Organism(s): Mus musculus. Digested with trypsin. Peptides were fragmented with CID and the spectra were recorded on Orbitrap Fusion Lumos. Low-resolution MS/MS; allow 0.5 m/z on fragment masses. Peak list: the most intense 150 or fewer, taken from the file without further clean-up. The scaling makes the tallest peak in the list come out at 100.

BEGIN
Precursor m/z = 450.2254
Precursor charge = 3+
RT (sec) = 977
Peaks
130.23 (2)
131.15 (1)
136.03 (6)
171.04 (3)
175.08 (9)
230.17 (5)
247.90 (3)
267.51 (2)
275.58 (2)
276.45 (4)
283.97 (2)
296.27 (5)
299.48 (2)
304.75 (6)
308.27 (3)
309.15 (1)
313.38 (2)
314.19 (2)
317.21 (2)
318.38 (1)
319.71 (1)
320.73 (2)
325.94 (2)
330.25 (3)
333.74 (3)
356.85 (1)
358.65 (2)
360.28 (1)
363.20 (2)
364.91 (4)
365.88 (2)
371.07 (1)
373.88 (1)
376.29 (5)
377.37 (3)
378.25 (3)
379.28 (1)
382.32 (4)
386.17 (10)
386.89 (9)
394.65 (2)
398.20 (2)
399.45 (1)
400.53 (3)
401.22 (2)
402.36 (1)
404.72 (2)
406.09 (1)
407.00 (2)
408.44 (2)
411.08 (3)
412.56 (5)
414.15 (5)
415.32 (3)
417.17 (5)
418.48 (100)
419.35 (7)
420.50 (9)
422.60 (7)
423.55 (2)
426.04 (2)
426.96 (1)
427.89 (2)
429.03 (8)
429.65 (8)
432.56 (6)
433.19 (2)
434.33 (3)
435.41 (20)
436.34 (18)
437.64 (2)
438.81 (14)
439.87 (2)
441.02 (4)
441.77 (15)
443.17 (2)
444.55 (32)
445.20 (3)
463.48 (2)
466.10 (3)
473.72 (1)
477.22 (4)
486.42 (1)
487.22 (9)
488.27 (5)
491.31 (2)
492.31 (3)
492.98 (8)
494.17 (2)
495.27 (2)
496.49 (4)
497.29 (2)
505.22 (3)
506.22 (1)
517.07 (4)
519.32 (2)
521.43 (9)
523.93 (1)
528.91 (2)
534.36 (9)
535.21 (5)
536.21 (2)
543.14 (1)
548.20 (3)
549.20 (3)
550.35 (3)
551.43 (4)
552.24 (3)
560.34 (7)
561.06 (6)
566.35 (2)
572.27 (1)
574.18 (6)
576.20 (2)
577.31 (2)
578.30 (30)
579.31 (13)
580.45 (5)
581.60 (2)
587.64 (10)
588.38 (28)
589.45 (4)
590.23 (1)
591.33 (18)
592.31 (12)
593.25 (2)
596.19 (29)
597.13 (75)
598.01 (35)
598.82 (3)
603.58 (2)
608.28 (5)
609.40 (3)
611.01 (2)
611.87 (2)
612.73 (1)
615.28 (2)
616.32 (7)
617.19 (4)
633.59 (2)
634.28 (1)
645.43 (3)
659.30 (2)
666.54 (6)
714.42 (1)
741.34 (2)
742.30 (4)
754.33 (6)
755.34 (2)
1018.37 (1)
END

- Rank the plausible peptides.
  (+229.16)-STC(+57.02)YGGYRR (0.99)

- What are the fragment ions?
  Imm-Y 136.03, y1 175.08, y6(2+) 386.17, b2 418.48, b2 M+1 419.35, p-18(3+) 444.55, y4-17 534.36, y4 551.43, b3 578.30, b3 M+1 579.31, b8(2+) 587.64, y5-17 591.33, y5 608.28

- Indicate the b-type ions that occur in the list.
  b2, b3 and b8.